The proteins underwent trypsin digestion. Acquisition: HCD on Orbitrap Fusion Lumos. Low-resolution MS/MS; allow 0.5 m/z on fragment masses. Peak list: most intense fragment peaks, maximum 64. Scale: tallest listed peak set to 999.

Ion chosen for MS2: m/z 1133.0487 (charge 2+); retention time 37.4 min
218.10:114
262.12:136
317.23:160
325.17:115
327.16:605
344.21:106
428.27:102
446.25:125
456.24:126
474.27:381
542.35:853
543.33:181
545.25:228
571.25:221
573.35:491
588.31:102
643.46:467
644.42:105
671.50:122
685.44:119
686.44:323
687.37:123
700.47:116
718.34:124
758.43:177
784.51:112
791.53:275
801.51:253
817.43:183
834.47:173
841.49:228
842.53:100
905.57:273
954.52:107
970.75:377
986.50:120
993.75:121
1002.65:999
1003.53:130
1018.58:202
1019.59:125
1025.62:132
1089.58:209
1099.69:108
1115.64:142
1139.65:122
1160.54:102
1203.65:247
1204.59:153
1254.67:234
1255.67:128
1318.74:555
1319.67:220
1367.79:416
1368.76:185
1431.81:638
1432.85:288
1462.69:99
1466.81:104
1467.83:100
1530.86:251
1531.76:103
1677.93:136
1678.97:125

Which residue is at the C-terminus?
Lysine (K)

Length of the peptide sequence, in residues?
Number of residues: 21.

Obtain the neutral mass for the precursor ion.
With 1.00728 as the proton mass, (m/z − 1.00728) × 2 = 2264.083 Da.

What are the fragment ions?
mz,ion
218.10,y_2 +AK
317.23,y_3 +V
542.35,y_5 +PQ
643.46,y_6 +T
758.43,y_7 +D
905.57,y_8 +M(+15.99)
1018.58,y_9 +I
1089.58,y_10 +A
1203.65,y_11 +N
1318.74,y_12 +D
1431.81,y_13 +I
1530.86,y_14 +V
1677.93,y_15 +F
1002.65,y_19++
262.12,b_2 +FN
588.31,b_6
834.47,b_8 +FV
428.27,y_4-NH3
456.24,b_5-NH3
571.25,b_6-NH3
718.34,b_7-NH3
817.43,b_8-NH3
543.33,y_5 13C
644.42,y_6 13C
1019.59,y_9 13C
1204.59,y_11 13C
1319.67,y_12 13C
1432.85,y_13 13C
1531.76,y_14 13C
1678.97,y_15 13C

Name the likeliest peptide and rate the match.
FNPGGDFVIDNAIM(+15.99)DTPQVAK, very high, 99%

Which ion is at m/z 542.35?
At m/z 542.35 the ion is y_5, which denotes the last 5 residues (PQVAK), charge 1+.

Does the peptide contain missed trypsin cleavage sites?
Missed sites: 0.

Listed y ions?
y2, y3, y5, y6, y7, y8, y9, y10, y11, y12, y13, y14, y15 and y19.

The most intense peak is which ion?
The signal at m/z 1002.65 is annotated y_19++: the last 19 residues (PGGDFVIDNAIMDTPQVAK), charge 2+.